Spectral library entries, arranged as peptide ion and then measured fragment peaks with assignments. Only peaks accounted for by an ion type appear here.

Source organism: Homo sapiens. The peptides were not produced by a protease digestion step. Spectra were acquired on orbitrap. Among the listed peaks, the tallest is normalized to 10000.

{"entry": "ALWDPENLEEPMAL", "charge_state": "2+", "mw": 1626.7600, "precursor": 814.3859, "peaks": {"1197.536": [10000, "b10"],"1180.515": [2129, "b10-NH3"],"1068.498": [2526, "b9"],"939.448": [3139, "b8"],"712.314": [5215, "internal PENLEE"],"486.234": [2680, "b4"],"431.232": [7937, "y4"],"341.145": [1572, "internal PEN"],"300.137": [3927, "internal PMA"],"203.139": [4816, "y2"],"185.128": [3262, "b2"],"159.092": [5641, "imm. W"],"157.134": [2849, "a2"],"132.102": [4164, "y1"]}}
Probability correct: 0.99